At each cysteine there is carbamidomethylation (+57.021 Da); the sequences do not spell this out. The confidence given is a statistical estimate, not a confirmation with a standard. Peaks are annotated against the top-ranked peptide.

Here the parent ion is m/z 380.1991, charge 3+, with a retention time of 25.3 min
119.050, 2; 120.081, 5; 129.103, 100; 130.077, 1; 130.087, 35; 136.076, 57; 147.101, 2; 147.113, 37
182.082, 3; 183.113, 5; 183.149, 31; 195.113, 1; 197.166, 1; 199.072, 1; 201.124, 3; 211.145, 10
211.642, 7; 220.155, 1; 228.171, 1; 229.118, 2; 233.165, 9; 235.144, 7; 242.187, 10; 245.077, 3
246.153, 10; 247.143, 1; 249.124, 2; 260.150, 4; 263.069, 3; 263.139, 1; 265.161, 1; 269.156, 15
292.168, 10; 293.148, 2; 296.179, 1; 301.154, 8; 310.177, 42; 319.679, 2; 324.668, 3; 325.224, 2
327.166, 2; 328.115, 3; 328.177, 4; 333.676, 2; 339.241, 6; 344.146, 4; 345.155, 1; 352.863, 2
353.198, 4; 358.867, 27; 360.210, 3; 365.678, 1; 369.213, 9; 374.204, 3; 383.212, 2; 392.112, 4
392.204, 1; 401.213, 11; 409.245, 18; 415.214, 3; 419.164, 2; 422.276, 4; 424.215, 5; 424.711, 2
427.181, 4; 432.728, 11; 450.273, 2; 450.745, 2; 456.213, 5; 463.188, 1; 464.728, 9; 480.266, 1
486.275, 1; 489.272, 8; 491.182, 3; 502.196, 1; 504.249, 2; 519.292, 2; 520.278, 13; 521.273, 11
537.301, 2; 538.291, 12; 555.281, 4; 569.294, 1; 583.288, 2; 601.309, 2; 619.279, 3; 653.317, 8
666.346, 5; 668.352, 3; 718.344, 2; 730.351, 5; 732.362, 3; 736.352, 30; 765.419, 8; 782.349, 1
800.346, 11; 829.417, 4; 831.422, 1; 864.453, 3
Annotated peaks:
| m/z | ion |
|---|---|
| 129.103 | y1-H2O |
| 130.087 | y1-NH3 |
| 136.076 | immonium Y |
| 147.113 | y1 |
| 183.149 | a2 |
| 201.124 | internal-EV-CO |
| 211.145 | b2 |
| 229.118 | internal-EV |
| 235.144 | internal-VY-CO |
| 242.187 | internal-LK |
| 245.077 | internal-DE |
| 263.069 | internal-M[Oxidation]D |
| 263.139 | internal-VY |
| 292.168 | y2-H2O |
| 293.148 | y2-NH3 |
| 301.154 | b5++ |
| 310.177 | y2 |
| 327.166 | y5++ |
| 339.241 | b3 |
| 344.146 | internal-DEV |
| 358.867 | p-CH4SO+++ |
| 365.678 | b6++ |
| 374.204 | p-H2O+++ |
| 392.112 | internal-M[Oxidation]DE |
| 409.245 | y3 |
| 415.214 | b7++ |
| 422.276 | b4-CH4SO |
| 432.728 | y7-CH4SO++ |
| 456.213 | y7-NH3++ |
| 464.728 | y7++ |
| 486.275 | b4 |
| 489.272 | y8-CH4SO++ |
| 491.182 | internal-M[Oxidation]DEV |
| 504.249 | internal-LKM[Oxidation]D |
| 520.278 | y4-H2O |
| 521.273 | y8++ |
| 538.291 | y4 |
| 583.288 | b5-H2O |
| 601.309 | b5 |
| 653.317 | y5 |
| 666.346 | b6-CH4SO |
| 730.351 | b6 |
| 736.352 | y6-CH4SO |
| 765.419 | b7-CH4SO |
| 782.349 | y6-H2O |
| 800.346 | y6 |
| 829.417 | b7 |
| 864.453 | y7-CH4SO |
Leading candidate: PLKM[Oxidation]DEVYK (almost certain)
PTMs: oxidation on M4
Monoisotopic mass: 1137.5740 Da
Share of listed intensity explained: 78%
Cleavages seen: 8 of 8
Protein match: 5'-nucleotidase (NT5E, P21589)
Position in protein: 486-494
Residues whose order the peaks leave open: none

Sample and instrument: Organism(s): Homo sapiens. Ions fragmented via HCD.